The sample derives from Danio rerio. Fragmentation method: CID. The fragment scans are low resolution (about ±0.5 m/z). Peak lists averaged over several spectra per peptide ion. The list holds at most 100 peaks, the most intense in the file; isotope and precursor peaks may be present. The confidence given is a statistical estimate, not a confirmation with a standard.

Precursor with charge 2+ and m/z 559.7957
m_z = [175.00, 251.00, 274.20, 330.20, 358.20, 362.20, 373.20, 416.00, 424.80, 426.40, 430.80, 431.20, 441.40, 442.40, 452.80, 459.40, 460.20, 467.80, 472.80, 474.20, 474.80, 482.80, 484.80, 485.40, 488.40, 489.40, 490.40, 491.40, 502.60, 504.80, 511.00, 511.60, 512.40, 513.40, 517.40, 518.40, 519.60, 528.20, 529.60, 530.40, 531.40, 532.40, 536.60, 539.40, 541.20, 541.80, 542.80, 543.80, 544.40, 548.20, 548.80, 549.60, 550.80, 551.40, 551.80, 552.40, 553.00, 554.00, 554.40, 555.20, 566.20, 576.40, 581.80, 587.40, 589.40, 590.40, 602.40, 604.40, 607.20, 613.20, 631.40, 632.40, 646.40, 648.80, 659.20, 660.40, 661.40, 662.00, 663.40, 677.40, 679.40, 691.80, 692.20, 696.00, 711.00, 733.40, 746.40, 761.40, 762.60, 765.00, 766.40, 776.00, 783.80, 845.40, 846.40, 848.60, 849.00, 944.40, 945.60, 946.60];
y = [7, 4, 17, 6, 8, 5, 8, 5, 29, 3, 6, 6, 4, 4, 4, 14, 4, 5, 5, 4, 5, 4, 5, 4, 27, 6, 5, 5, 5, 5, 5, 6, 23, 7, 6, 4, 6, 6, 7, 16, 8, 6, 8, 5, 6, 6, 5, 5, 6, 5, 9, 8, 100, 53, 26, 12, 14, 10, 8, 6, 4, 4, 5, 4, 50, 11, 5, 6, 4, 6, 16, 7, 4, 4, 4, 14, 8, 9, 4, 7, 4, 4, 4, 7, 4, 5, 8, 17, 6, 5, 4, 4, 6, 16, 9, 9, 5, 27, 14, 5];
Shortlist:
- Q[Gln->pyro-Glu]FVTATDVVR [confident, 99%]
Modified residues: cyclisation to pyroglutamate on Q1
Monoisotopic mass: 1117.5768 Da
Matched intensity: 45%
Bond coverage: 7 of 9
Protein: Plastin-2 (lcp1, Q6P698)
Protein positions: 346-355
Protein's organism: Danio rerio
Order not fixed by the main ion series: Q1-V3
Explained peaks:
274.20	y(2)
488.40	y(4)
589.40	y(5)
660.40	y(6)
761.40	y(7)
358.20	b(3)
459.40	b(4)
530.40	b(5)
631.40	b(6)
746.40	b(7)
845.40	b(8)
944.40	b(9)
512.40	b(5)-H2O
330.20	a(3)
550.80	precursor-H2O++
460.20	b(4) isotope
489.40	y(4) isotope
590.40	y(5) isotope
632.40	b(6) isotope
661.40	y(6) isotope
762.60	y(7) isotope
846.40	b(8) isotope
945.60	b(9) isotope